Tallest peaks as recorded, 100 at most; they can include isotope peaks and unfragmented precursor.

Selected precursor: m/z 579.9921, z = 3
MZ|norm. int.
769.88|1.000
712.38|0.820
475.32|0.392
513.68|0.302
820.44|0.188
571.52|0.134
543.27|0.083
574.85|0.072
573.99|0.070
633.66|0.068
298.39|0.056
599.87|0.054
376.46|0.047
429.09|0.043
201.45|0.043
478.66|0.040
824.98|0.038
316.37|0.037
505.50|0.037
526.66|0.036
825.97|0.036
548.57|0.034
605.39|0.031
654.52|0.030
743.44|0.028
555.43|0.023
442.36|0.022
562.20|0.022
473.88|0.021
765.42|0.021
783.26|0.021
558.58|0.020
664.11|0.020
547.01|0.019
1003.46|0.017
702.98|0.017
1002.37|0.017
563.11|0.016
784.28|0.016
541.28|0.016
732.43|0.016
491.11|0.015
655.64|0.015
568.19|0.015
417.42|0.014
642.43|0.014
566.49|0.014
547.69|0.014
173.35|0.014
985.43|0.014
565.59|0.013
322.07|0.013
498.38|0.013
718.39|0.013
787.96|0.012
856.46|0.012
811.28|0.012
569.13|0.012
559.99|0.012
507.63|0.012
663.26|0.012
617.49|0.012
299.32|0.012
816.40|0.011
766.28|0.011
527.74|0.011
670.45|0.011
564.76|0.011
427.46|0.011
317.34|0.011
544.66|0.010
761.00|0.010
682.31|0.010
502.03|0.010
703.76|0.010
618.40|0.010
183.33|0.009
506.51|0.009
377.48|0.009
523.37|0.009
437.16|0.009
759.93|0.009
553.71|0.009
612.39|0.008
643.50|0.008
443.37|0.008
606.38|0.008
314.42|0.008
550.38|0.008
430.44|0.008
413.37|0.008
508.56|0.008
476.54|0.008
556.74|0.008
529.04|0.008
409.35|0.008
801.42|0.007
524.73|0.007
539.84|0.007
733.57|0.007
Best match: VTDPQLEVTLHEK[TMT6plex]
Match confidence: 0.99
Modifications: a TMT 6/10/11-plex tag on K13; Elemental formula: C74[13C]4H129N18[15N]O25; Monoisotopic mass: 1736.9512 Da; Matched intensity: 67%; Bond coverage: 8 of 12; Protein match: Platelet-derived growth factor receptor beta (Pdgfrb, P05622); Location: 150-162; Organism: Mus musculus; Stretches of unproven order: P4-L6, T9-H11
Peaks accounted for:
mz,ion
376.46,y1
505.50,y2
429.09,y5++
478.66,y6++
543.27,y7++
712.38,y10++
475.32,y10+++
769.88,y11++
513.68,y11+++
820.44,y12++
316.37,b3
654.52,b6
298.39,b3-H2O
377.48,y1 M+1
506.51,y2 M+1
655.64,b6 M+1

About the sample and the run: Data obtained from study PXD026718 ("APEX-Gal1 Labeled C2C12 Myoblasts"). In terms of species, the sample is from Mus musculus. Sample conditions: strain: C2C12; material: myoblast cells; treatment: APEX-galectin-1 proximity labeling; extract: streptavidin enrichment of biotinylated proteins. Digestion protease: trypsin. Tandem mass spectra were obtained on Orbitrap Fusion by means of CID fragmentation. Fragment masses are of low resolution, good to about 0.5 m/z.